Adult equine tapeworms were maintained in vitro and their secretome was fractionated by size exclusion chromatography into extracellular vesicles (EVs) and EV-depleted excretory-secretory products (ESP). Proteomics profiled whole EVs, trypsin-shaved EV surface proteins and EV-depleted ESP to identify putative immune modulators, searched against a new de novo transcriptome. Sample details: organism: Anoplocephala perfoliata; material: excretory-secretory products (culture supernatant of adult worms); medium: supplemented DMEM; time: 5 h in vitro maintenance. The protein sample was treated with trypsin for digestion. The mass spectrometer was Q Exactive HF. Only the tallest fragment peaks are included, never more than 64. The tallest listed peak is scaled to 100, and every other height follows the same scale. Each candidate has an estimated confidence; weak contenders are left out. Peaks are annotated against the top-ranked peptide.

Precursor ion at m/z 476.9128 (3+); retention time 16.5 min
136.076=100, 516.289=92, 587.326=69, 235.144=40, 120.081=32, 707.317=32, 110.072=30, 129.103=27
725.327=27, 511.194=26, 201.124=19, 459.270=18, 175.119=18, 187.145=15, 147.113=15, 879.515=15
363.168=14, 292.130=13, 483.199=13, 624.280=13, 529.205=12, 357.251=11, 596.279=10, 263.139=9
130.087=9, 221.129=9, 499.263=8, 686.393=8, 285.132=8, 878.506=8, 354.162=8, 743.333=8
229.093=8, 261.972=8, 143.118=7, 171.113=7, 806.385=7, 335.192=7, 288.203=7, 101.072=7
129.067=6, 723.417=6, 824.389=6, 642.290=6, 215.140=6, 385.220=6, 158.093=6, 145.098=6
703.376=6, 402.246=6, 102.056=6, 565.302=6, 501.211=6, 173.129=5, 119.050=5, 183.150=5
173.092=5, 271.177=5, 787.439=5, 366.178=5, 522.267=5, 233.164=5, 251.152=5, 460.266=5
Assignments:
y5	516.289
y6	587.326
imm. F	120.081
imm. H	110.072
b6-H2O	725.327
b4-H2O	511.194
internal-TV	201.124
y4	459.270
y1	175.119
internal-IT-CO	187.145
b6-H2O 2+	363.168
b5-H2O	624.280
b4	529.205
y5-NH3	499.263
y7	686.393
b6	743.333
internal-GGN	229.093
internal-VA-CO	143.118
internal-VA	171.113
y7-NH3 2+	335.192
y2	288.203
internal-AG-CO	101.072
internal-AG	129.067
b7-H2O	824.389
b5	642.290
internal-IT	215.140
y3-NH3	385.220
y1-NH3	158.093
y3	402.246
a1	102.056
a4	501.211
internal-TV-CO	173.129
y2-NH3	271.177
y8	787.439
internal-HI	251.152
Best match: EDFHITVAGGNLR - very strong
Precursor error: +0.6 ppm
Matched intensity: 57%
Bond coverage: 9 of 12
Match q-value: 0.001
Neutral mass: 1427.717 Da
Order not fixed by the main ion series: E1-H4